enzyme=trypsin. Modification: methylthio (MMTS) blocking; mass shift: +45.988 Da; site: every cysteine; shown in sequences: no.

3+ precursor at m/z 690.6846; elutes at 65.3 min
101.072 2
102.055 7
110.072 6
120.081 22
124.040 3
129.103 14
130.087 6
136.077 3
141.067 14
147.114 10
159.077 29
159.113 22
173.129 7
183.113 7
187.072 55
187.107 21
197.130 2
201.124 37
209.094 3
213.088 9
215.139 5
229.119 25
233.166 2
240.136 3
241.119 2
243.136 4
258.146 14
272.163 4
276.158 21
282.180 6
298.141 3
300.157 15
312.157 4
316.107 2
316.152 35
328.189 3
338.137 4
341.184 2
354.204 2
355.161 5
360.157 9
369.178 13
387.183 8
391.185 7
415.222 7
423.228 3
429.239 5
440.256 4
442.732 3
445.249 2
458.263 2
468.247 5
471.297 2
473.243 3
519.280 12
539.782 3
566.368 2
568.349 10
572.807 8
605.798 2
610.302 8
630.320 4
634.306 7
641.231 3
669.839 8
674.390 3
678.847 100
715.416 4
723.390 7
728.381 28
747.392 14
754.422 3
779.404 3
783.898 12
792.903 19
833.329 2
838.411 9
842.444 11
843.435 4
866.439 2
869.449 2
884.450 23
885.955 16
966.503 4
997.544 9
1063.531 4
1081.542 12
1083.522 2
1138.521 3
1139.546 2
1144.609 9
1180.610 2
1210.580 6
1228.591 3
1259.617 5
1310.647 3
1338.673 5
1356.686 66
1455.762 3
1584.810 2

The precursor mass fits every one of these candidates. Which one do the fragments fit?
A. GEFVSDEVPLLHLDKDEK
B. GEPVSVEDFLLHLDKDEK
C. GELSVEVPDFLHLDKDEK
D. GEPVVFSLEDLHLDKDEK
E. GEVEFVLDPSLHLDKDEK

C.

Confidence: firm
Peak assignments: 147.114 (y1) | 276.158 (y2) | 391.185 (y3) | 519.280 (y4) | 634.306 (y5) | 747.392 (y6) | 884.450 (y7) | 442.732 (y7²⁺) | 997.544 (y8) | 1144.609 (y9) | 572.807 (y9²⁺) | 630.320 (y10²⁺) | 1356.686 (y11) | 678.847 (y11²⁺) | 1455.762 (y12) | 728.381 (y12²⁺) | 1584.810 (y13) | 792.903 (y13²⁺) | 842.444 (y14²⁺) | 885.955 (y15²⁺) | 187.072 (b2) | 300.157 (b3) | 129.103 (y1-H2O) | 130.087 (y1-NH3) | 258.146 (y2-H2O) | 866.439 (y7-H2O) | 1338.673 (y11-H2O) | 669.839 (y11-H2O²⁺) | 783.898 (y13-H2O²⁺) | 369.178 (b4-H2O) | 468.247 (b5-H2O) | 159.077 (a2) | 272.163 (a3) | 159.113 (int. SV-CO) | 173.129 (int. LS-CO) | 183.113 (int. LS-H2O) | 187.107 (int. SV) | 197.130 (int. VP) | 201.124 (int. LS) | 213.088 (int. PD) | 215.139 (int. EL-CO) | 229.119 (int. VE) | 243.136 (int. EL) | 298.141 (int. SVE-H2O) | 312.157 (int. VPD) | 316.152 (int. SVE) | 328.189 (int. VEV) | 360.157 (int. PDF) | 415.222 (int. SVEV) | 429.239 (int. ELSV) | 473.243 (int. PDFL) | 610.302 (int. PDFLH) | 723.390 (int. PDFLHL) | 102.055 (imm E) | 110.072 (imm H) | 120.081 (imm F)